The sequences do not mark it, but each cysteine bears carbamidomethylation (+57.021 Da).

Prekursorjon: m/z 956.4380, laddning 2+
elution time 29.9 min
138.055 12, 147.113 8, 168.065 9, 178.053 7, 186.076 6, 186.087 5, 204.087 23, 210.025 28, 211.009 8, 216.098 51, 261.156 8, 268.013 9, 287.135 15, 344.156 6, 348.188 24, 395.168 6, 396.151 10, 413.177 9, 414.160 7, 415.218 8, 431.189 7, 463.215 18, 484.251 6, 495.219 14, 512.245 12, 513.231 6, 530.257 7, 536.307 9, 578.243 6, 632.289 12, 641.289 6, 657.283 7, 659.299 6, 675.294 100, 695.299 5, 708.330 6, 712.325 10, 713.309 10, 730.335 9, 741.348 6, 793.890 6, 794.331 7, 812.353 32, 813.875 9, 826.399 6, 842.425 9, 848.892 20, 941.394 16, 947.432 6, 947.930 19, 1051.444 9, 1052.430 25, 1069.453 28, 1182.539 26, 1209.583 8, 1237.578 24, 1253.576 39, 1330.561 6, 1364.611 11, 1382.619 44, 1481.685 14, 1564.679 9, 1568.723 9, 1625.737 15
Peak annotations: y1 at 147.113, y2 at 261.156, y3 at 348.188, y4 at 463.215, y5 at 578.243, y6 at 675.294, y7 at 812.353, y8 at 941.394, y9 at 1069.453, y10 at 1182.539, y11 at 1253.576, y12 at 1382.619, y13 at 1481.685, y13(2+) at 741.348, y14 at 1568.723, y15 at 1625.737, y16(2+) at 848.892, b2 at 216.098, b3 at 287.135, b4 at 344.156, b5 at 431.189, b6 at 530.257, b7 at 659.299, b8 at 730.335, b12 at 1237.578, b15 at 1564.679, y6-18 at 657.283, y9-18 at 1051.444, y9-17 at 1052.430, y12-18 at 1364.611, b5-18 at 413.177, b5-17 at 414.160, b6-18 at 512.245, b6-17 at 513.231, b7-18 at 641.289, b8-18 at 712.325, b8-17 at 713.309, b9-17 at 826.399, a12 at 1209.583, precursor-18(2+) at 947.432, precursor-17(2+) at 947.930, internal-NA at 186.087, internal-QEH at 395.168
Match: TNAGSVEAIQEHPDDSNK
Confidence: secure, 99%
Precursor mass error: +0.4 ppm
Matched intensity: 77%
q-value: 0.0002
Precursor neutral mass: 1910.861 Da

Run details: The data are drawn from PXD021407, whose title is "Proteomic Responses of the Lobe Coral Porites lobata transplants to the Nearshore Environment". The analysed material came from Porites lobata. The sample: material: coral fragment; extract: host S9 post-mitochondrial protein fraction, tryptic digest. The proteins were cleaved with trypsin. Mass spectrometer: Q Exactive. Fragmentation method: HCD.